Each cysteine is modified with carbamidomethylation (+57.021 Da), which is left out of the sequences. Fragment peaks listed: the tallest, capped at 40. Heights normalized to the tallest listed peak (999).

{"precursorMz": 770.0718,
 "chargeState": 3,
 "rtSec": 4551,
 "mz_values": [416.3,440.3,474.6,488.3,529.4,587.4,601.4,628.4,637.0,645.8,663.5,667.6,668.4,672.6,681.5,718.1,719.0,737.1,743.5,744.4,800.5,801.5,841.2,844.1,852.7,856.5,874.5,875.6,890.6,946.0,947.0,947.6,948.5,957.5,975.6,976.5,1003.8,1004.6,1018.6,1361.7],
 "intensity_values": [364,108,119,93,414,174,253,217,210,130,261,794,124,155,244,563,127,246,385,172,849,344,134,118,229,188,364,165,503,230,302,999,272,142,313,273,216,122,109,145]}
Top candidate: EGTLGFGVLTPM[Oxidation]AAFGDVLLQR
Confidence: fairly confident, 90%
Modified residues: oxidation on M12; Molecular formula: C104H166N26O31S; Precursor error: +0.1 ppm; Share of listed intensity explained: 85%; Backbone bonds with an ion: 11 of 21; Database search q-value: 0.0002; Residues whose order the peaks leave open: E1-F6, G7-L9, P11-A13, Q21-R22
Fragment annotation: 416.3 y3 +LQR, 529.4 y4 +L, 628.4 y5 +V, 743.5 y6 +D, 800.5 y7 +G, 947.6 y8 +F, 474.6 y8^2, 1018.6 y9 +A, 667.6 y12^2 +PM[Oxidation]A, 718.1 y13^2 +T, 852.7 y16^2 +GVL, 874.5 b9, 975.6 b10 +T, 488.3 b10^2, 645.8 b13^2 +PM[Oxidation]A, 1361.7 b14 +A, 681.5 b14^2, 841.2 b17^2 +FGD, 890.6 b18^2 +V, 947.0 b19^2 +L, 1003.8 b20^2 +L, 440.3 b5-H2O, 856.5 b9-H2O, 957.5 b10-H2O, 601.4 b12-H2O^2, 637.0 b13-H2O^2, 672.6 b14-H2O^2, 744.4 y6 iso1, 801.5 y7 iso1, 875.6 b9 iso1, 948.5 y8 iso1

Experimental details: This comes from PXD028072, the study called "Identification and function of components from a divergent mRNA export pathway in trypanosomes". The biological source of the sample is Trypanosoma cruzi Dm28c. Experimental condition: strain: Dm28c; genotype: wild type. The proteins underwent trypsin digestion. The instrument used was LTQ Orbitrap XL ETD. MS2 resolution: low (0.5 m/z tolerance).